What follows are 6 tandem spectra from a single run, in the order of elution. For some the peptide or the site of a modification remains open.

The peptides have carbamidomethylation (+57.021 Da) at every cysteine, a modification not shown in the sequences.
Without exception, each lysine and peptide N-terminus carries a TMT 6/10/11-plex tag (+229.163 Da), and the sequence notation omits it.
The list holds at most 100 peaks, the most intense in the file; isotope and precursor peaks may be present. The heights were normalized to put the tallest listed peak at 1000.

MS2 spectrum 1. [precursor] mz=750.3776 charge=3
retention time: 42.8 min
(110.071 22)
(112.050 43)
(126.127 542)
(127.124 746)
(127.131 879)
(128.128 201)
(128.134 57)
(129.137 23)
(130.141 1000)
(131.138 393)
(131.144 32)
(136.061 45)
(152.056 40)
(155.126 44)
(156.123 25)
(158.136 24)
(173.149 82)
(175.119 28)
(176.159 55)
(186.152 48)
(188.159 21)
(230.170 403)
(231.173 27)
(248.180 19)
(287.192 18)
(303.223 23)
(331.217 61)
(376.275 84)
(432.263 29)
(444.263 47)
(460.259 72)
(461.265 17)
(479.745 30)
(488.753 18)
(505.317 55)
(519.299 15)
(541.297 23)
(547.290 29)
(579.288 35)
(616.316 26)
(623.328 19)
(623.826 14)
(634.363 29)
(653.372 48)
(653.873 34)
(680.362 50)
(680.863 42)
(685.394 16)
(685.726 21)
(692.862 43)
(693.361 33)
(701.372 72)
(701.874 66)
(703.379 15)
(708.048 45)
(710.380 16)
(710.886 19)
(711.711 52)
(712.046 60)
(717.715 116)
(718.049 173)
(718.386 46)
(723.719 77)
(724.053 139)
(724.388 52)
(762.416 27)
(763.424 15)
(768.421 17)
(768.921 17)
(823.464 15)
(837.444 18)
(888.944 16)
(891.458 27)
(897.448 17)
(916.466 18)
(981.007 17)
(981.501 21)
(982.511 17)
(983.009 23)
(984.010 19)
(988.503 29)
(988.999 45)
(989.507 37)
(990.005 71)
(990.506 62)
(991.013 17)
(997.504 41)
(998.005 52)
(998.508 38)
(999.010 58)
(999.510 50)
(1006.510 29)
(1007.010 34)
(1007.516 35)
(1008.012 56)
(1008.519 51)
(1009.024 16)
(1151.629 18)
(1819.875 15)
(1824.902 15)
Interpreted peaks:
- 376.275: y1 +K
- 505.317: y2 +E
- 634.363: y3 +E
- 762.416: y4 +Q
- 891.458: y5 +E
- 653.372: y7++ +GK
- 768.421: y9++ +TE
- 331.217: b1 +T
- 460.259: b2 +E
- 547.290: b3 +S
- 616.316: b4-H3PO4
- 303.223: a1
- 432.263: a2
- 519.299: a3
- 717.715: parent-H3PO4+++
- 230.170: whole tag
- 126.127: reporter ion
- 127.124: reporter ion
- 127.131: reporter ion
- 128.128: reporter ion
- 128.134: reporter ion
- 129.137: reporter ion
- 130.141: reporter ion
- 131.138: reporter ion
- 131.144: reporter ion
- 231.173: whole tag isotope
- 461.265: b2 isotope
- 653.873: y7++ isotope
- 718.049: parent-H3PO4+++ isotope
- 718.386: parent-H3PO4+++ 2nd isotope
- 763.424: y4 isotope
- 768.921: y9++ isotope
Likeliest peptide: TESS[+79.9663]TEGKEQEEK (probable); TESST[+79.9663]EGKEQEEK (unlikely)
These differ only in where the modification sits.
Calculated mass: 2248.1080 Da
Bond coverage: 10 of 12
Source protein: Matrin-3 (MATR3, P43243)

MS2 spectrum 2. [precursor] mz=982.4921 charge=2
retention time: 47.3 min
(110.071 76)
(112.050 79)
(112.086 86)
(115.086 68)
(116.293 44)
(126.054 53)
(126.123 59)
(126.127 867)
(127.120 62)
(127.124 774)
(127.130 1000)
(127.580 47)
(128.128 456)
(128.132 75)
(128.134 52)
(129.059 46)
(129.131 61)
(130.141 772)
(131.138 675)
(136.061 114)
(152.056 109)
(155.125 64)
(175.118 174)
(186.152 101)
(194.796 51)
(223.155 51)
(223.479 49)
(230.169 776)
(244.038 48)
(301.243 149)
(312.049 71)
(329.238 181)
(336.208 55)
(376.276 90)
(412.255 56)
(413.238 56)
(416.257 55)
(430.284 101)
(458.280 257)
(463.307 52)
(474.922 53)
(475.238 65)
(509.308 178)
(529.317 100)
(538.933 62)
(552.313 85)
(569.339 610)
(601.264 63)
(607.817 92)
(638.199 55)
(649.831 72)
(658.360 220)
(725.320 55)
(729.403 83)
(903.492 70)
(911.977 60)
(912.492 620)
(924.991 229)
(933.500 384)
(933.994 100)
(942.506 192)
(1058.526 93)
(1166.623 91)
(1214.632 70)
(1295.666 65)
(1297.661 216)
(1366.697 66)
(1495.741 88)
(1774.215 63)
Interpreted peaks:
- 175.118: y1 +R
- 569.339: y5
- 329.238: b1 +V
- 458.280: b2 +E
- 529.317: b3 +A
- 658.360: b4 +E
- 729.403: b5 +A
- 1058.526: b10
- 1214.632: b11 +R
- 607.817: b11++
- 552.313: y5-NH3
- 1297.661: b12-H3PO4
- 301.243: a1
- 430.284: a2
- 933.500: parent-H3PO4++
- 112.086: immonium R-NH3
- 230.169: whole tag
- 126.123: reporter ion
- 126.127: reporter ion
- 127.120: reporter ion
- 127.124: reporter ion
- 127.130: reporter ion
- 128.128: reporter ion
- 128.132: reporter ion
- 128.134: reporter ion
- 129.131: reporter ion
- 130.141: reporter ion
- 131.138: reporter ion
- 933.994: parent-H3PO4++ isotope
Likeliest peptide: VEAEAGGSGART[+79.9663]PPLSR (confident)
Calculated mass: 1962.9727 Da
Bond coverage: 9 of 16
Source protein: TSC22 domain family protein 4 (TSC22D4, Q9Y3Q8)

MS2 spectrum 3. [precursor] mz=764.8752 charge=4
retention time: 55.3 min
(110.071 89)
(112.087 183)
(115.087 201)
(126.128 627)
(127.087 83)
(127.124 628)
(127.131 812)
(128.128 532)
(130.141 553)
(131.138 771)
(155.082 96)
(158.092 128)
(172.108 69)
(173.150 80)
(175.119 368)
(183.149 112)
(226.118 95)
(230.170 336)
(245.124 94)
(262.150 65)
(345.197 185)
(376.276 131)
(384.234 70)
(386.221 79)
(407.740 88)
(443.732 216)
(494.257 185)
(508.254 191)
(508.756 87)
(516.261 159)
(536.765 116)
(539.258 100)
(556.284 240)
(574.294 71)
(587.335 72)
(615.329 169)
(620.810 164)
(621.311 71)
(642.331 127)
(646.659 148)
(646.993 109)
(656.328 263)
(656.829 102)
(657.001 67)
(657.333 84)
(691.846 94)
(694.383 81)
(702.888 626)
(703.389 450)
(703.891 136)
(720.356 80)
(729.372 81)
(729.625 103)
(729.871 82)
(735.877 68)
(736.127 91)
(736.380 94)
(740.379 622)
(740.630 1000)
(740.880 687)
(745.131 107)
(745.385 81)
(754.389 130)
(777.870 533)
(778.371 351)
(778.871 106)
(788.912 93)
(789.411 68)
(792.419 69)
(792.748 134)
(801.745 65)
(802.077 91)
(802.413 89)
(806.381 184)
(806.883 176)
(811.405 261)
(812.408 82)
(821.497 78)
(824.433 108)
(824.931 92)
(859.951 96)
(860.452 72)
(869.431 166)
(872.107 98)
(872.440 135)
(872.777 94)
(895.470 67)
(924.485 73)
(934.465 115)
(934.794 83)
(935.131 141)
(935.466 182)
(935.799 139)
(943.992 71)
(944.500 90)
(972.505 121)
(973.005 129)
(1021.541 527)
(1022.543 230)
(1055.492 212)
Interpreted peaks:
- 175.119: y1 +R
- 262.150: y2 +S
- 574.294: y5 +PSQ
- 345.197: b1 +D
- 516.261: b4 +GGG
- 615.329: b5 +V
- 386.221: b6++ +R
- 443.732: b7++ +D
- 508.254: b8++ +E
- 536.765: b9++ +G
- 620.810: b11++ +PA
- 656.328: b12++ +A
- 691.846: b13++ +A
- 720.356: b14++ +G
- 777.870: b15++ +D
- 806.381: b16++ +G
- 646.659: b19+++ +LGR
- 158.092: y1-NH3
- 245.124: y2-NH3
- 556.284: y5-H2O
- 754.389: y7-H3PO4
- 811.405: y8-H3PO4
- 924.485: y9-H3PO4
- 1021.541: y10-H3PO4
- 702.888: y14-H3PO4++
- 788.912: y16-H3PO4++
- 824.433: y17-H3PO4++
- 859.951: y18-H3PO4++
- 895.470: y19-H3PO4++
- 943.992: y20-H3PO4++
- 972.505: y21-H3PO4++
- 869.431: b7-NH3
- 1055.492: b9-NH3
- 587.335: a5
- 740.379: parent-H3PO4++++
- 127.087: internal GP-CO
- 155.082: internal GP
- 226.118: internal GPA
- 384.234: internal GLGR
- 112.087: immonium R-NH3
- 230.170: whole tag
- 126.128: reporter ion
- 127.124: reporter ion
- 127.131: reporter ion
- 128.128: reporter ion
- 130.141: reporter ion
- 131.138: reporter ion
- 508.756: b8++ isotope
- 621.311: b11++ isotope
- 646.993: b19+++ isotope
- 656.829: b12++ isotope
- 657.333: b12++ 2nd isotope
- 703.389: y14-H3PO4++ isotope
- 703.891: y14-H3PO4++ 2nd isotope
- 740.630: parent-H3PO4++++ isotope
- 740.880: parent-H3PO4++++ 2nd isotope
- 778.371: b15++ isotope
- 778.871: b15++ 2nd isotope
- 789.411: y16-H3PO4++ isotope
- 806.883: b16++ isotope
- 812.408: y8-H3PO4 isotope
- 824.931: y17-H3PO4++ isotope
- 860.452: y18-H3PO4++ isotope
- 944.500: y20-H3PO4++ isotope
- 973.005: y21-H3PO4++ isotope
- 1022.543: y10-H3PO4 isotope
Likeliest peptide: DGGGVRDEGPAAAGDGLGRPLGPT[+79.9663]PSQSR (likely); DGGGVRDEGPAAAGDGLGRPLGPTPS[+79.9663]QSR (unlikely)
These differ only in where the modification sits.
Source protein: Solute carrier family 12 member 2 (SLC12A2, P55011)

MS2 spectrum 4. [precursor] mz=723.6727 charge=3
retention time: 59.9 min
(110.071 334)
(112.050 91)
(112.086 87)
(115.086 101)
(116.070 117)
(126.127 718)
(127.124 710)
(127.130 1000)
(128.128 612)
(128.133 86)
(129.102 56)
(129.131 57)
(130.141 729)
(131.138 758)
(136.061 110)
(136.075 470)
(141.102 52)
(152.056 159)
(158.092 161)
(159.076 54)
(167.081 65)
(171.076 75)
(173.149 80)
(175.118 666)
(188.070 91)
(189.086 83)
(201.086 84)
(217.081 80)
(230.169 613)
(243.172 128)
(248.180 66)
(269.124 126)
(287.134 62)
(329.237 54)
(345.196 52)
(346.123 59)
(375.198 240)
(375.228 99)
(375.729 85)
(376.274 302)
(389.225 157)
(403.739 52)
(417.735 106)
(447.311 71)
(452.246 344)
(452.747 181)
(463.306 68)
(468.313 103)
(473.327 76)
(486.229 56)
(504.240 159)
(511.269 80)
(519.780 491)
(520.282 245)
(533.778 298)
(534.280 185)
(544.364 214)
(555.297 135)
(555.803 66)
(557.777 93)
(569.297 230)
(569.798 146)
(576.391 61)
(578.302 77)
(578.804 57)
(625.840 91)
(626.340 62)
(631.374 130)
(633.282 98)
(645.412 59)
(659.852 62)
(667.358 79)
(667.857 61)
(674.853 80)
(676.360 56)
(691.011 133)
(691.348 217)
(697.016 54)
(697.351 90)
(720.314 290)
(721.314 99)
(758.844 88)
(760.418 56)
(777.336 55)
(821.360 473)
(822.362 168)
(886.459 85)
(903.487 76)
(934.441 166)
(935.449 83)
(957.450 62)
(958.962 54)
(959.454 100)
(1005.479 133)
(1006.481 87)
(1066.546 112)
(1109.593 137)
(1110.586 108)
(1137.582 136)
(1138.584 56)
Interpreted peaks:
- 175.118: y1 +R
- 375.198: y3 +AE
- 504.240: y4 +E
- 633.282: y5 +E
- 720.314: y6 +S
- 821.360: y7 +T
- 934.441: y8 +L
- 1005.479: y9 +A
- 329.237: b1 +V
- 243.172: b2++ +R
- 389.225: b4++ +YE
- 417.735: b5++ +G
- 158.092: y1-NH3
- 287.134: y2-NH3
- 486.229: y4-H2O
- 468.313: b2-NH3
- 631.374: b3-NH3
- 760.418: b4-NH3
- 903.487: b6-H3PO4
- 452.246: b6-H3PO4++
- 1066.546: b7-H3PO4
- 533.778: b7-H3PO4++
- 1137.582: b8-H3PO4
- 569.297: b8-H3PO4++
- 625.840: b9-H3PO4++
- 676.360: b10-H3PO4++
- 691.011: parent-H3PO4+++
- 171.076: internal TS-H2O
- 189.086: internal TS
- 201.086: internal EA
- 217.081: internal SE
- 346.123: internal SEE
- 112.086: immonium R-NH3
- 136.075: immonium Y
- 230.169: whole tag
- 126.127: reporter ion
- 127.124: reporter ion
- 127.130: reporter ion
- 128.128: reporter ion
- 128.133: reporter ion
- 129.131: reporter ion
- 130.141: reporter ion
- 131.138: reporter ion
- 452.747: b6-H3PO4++ isotope
- 534.280: b7-H3PO4++ isotope
- 569.798: b8-H3PO4++ isotope
- 626.340: b9-H3PO4++ isotope
- 691.348: parent-H3PO4+++ isotope
- 721.314: y6 isotope
- 822.362: y7 isotope
- 935.449: y8 isotope
- 1006.481: y9 isotope
- 1138.584: b8-H3PO4 isotope
Likeliest peptide: VRYEGS[+79.9663]YALTSEEAER (confident)
Calculated mass: 2167.9990 Da
Bond coverage: 12 of 15
Source protein: Caveolae-associated protein 2 (CAVIN2, O95810)

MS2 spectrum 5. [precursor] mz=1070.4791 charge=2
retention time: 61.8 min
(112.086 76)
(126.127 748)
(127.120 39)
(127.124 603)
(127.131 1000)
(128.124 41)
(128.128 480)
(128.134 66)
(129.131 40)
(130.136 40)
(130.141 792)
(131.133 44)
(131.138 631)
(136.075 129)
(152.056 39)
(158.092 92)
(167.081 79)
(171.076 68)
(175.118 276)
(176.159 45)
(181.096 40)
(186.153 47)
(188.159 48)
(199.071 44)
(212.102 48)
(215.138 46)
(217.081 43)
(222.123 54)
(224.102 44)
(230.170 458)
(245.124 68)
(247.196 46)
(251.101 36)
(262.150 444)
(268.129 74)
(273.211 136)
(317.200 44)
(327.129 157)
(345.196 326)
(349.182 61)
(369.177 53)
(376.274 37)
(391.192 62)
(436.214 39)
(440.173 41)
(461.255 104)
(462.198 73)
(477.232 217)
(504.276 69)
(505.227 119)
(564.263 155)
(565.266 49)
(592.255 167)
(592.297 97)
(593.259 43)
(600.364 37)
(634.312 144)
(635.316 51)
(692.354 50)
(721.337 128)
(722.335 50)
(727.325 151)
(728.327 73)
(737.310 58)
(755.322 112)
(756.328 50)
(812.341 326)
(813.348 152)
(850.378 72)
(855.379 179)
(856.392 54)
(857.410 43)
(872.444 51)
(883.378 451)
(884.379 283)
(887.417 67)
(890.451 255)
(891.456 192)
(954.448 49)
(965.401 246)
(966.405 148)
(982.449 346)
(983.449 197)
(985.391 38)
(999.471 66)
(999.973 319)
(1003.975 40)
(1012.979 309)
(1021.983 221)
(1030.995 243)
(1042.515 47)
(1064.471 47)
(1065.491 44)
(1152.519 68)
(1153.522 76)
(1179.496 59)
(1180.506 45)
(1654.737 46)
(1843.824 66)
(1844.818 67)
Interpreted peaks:
- 175.118: y1 +R
- 262.150: y2 +S
- 391.192: y3 +E
- 504.276: y4 +L
- 692.354: y6 +ST
- 890.451: y8 +PT
- 345.196: b1 +D
- 505.227: b2 +C
- 592.255: b3 +S
- 755.322: b4 +Y
- 812.341: b5 +G
- 883.378: b6 +A
- 982.449: b7 +V
- 158.092: y1-NH3
- 245.124: y2-NH3
- 872.444: y8-H2O
- 737.310: b4-H2O
- 1065.491: b8-H2O
- 1152.519: b9-H3PO4
- 317.200: a1
- 477.232: a2
- 564.263: a3
- 727.325: a4
- 855.379: a6
- 954.448: a7
- 199.071: internal ES-H2O
- 215.138: internal TL
- 217.081: internal ES
- 251.101: internal SY
- 112.086: immonium R-NH3
- 136.075: immonium Y
- 230.170: whole tag
- 126.127: reporter ion
- 127.120: reporter ion
- 127.124: reporter ion
- 127.131: reporter ion
- 128.124: reporter ion
- 128.128: reporter ion
- 128.134: reporter ion
- 129.131: reporter ion
- 130.136: reporter ion
- 130.141: reporter ion
- 131.133: reporter ion
- 131.138: reporter ion
- 565.266: a3 isotope
- 593.259: b3 isotope
- 728.327: a4 isotope
- 756.328: b4 isotope
- 813.348: b5 isotope
- 884.379: b6 isotope
- 891.456: y8 isotope
- 983.449: b7 isotope
- 1153.522: b9-H3PO4 isotope
Likeliest peptide: DCSYGAVTS[+79.9663]PTSTLESR (probable); DCSYGAVT[+79.9663]SPTSTLESR (unlikely)
These differ only in where the modification sits.
Calculated mass: 2138.9394 Da
Bond coverage: 13 of 16
Source protein: Protein TANC2 (TANC2, Q9HCD6)

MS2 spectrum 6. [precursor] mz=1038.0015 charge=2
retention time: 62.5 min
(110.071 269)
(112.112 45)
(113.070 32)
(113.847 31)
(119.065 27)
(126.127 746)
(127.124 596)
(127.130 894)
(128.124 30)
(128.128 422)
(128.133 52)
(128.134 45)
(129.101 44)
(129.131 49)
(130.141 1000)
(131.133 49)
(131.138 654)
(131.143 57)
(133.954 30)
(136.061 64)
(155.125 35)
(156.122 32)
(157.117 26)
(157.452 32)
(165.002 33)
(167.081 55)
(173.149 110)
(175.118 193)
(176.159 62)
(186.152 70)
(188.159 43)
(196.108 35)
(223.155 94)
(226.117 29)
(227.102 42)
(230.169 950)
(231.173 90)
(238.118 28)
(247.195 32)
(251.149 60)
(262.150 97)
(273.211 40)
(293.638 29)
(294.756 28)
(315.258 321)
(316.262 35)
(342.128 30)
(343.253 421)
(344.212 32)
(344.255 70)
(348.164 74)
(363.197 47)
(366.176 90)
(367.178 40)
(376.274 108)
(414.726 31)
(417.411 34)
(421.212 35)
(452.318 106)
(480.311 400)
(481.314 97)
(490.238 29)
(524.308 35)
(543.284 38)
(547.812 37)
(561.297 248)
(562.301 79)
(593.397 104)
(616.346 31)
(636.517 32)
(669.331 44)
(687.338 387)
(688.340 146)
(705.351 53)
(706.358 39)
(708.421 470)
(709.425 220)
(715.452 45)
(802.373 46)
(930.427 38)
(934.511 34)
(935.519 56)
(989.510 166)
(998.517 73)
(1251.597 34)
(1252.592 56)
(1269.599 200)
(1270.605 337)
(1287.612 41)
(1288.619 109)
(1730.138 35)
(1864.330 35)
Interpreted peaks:
- 175.118: y1 +R
- 262.150: y2 +S
- 363.197: y3 +T
- 561.297: y5 +PT
- 343.253: b1 +I
- 480.311: b2 +H
- 593.397: b3 +I
- 708.421: b4 +D
- 934.511: b6 +PE
- 543.284: y5-H2O
- 687.338: y7-H3PO4
- 802.373: y8-H3PO4
- 930.427: y9-H3PO4
- 1269.599: y12-H3PO4
- 315.258: a1
- 452.318: a2
- 223.155: internal HI-CO
- 227.102: internal PE
- 251.149: internal HI
- 342.128: internal DPE
- 366.176: internal HID
- 110.071: immonium H
- 230.169: whole tag
- 126.127: reporter ion
- 127.124: reporter ion
- 127.130: reporter ion
- 128.124: reporter ion
- 128.128: reporter ion
- 128.133: reporter ion
- 128.134: reporter ion
- 129.131: reporter ion
- 130.141: reporter ion
- 131.133: reporter ion
- 131.138: reporter ion
- 131.143: reporter ion
- 231.173: whole tag isotope
- 316.262: a1 isotope
- 344.255: b1 isotope
- 367.178: internal HID isotope
- 481.314: b2 isotope
- 562.301: y5 isotope
- 688.340: y7-H3PO4 isotope
- 709.425: b4 isotope
Likeliest peptide: IHIDPEIQDGS[+79.9663]PTTSR (confident)
Calculated mass: 2073.9935 Da
Bond coverage: 9 of 15
Source protein: PDZ and LIM domain protein 4 (PDLIM4, P50479)

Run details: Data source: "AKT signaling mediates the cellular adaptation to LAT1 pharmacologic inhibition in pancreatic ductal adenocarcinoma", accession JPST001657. In terms of species, the sample is from Homo sapiens. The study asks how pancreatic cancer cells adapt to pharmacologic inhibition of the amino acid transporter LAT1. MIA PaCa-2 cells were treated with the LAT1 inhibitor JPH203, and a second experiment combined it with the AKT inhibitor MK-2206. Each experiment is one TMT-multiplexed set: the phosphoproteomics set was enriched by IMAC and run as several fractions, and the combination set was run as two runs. Proteins were subjected to digestion with trypsin. Note that the instrument was Q Exactive.